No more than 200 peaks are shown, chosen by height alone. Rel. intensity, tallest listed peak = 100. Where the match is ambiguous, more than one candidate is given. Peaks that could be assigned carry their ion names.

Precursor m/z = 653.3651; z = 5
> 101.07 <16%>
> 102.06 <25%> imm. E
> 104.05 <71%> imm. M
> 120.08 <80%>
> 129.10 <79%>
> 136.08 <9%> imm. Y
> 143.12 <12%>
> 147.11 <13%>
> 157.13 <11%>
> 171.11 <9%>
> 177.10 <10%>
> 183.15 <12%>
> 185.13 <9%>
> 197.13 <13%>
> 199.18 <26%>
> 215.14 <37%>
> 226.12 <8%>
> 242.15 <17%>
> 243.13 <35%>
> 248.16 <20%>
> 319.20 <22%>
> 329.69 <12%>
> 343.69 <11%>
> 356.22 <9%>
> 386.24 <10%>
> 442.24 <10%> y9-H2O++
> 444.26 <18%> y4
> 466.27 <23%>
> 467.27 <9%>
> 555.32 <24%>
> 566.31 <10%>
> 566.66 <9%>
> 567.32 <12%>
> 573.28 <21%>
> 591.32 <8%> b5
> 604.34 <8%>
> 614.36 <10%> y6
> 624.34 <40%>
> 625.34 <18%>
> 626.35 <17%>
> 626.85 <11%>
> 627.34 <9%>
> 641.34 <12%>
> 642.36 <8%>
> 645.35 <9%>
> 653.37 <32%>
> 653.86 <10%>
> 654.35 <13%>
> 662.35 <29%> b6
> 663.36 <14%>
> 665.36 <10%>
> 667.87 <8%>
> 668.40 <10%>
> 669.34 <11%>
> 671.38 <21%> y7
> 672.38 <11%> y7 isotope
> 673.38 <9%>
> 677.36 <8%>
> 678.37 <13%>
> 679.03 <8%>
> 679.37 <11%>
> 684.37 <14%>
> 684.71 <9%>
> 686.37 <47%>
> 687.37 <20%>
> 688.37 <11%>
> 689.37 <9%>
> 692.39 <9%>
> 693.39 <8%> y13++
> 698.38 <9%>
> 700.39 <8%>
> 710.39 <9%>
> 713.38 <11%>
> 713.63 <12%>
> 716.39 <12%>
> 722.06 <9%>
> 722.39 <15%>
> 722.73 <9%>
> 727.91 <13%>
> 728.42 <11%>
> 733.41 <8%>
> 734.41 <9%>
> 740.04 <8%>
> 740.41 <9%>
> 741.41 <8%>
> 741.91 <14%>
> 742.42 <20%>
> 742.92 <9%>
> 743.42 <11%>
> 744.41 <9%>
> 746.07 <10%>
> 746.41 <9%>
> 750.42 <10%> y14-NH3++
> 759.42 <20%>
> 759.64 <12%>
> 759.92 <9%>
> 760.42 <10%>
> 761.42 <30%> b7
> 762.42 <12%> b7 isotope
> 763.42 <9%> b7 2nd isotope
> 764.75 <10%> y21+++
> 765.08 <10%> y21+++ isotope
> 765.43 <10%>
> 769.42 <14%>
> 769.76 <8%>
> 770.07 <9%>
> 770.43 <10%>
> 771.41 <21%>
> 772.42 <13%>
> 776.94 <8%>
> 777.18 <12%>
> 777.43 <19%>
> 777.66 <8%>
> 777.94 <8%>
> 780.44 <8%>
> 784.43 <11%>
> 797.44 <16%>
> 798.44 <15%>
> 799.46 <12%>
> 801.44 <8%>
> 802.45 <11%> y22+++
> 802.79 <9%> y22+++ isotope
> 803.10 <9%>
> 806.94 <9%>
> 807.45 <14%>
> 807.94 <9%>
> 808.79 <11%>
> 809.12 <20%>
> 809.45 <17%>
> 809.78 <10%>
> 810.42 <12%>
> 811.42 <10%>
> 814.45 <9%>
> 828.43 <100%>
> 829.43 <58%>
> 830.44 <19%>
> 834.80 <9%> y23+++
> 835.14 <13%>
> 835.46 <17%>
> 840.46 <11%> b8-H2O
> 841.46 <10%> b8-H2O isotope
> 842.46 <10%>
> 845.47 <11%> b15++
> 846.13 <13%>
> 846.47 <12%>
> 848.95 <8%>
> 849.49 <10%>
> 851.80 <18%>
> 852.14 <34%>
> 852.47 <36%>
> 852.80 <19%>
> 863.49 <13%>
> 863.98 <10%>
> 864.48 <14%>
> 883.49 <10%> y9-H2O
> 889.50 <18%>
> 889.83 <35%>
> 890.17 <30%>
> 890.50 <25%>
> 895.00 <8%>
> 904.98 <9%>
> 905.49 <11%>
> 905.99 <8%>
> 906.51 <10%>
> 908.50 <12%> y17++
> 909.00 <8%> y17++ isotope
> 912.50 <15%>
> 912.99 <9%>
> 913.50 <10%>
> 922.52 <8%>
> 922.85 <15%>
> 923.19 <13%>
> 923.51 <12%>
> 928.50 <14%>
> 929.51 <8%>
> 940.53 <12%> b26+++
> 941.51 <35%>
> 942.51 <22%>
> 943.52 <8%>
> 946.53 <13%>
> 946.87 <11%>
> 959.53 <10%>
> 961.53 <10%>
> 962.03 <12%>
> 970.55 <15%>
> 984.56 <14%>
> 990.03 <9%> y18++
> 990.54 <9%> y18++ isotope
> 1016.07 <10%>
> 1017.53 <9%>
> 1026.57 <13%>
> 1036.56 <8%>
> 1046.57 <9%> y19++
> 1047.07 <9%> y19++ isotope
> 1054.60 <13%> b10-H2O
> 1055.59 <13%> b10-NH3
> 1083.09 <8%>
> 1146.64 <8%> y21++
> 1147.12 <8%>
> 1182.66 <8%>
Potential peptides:
- KYGLEAVPLTVLYLEGMKLKDMVGGITAPR - probable
PTMs: none
Molecular formula: C149H248N36O41S2
Theoretical neutral mass: 3261.7869 Da
Precursor mass error: +0.7 ppm
Bond coverage: 13 of 29
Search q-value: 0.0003
Species: Akkermansia muciniphila

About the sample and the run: The sample is from Akkermansia muciniphila ATCC BAA-835. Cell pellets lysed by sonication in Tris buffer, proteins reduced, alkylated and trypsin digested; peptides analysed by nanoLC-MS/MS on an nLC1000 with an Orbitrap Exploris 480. The sample: strain: MucT (ATCC BAA-835); material: cells; medium: basal medium; treatment: vehicle control; time: 12 h. Cleavage enzyme: trypsin. The instrument was Orbitrap Exploris 480, and the fragmentation method was HCD.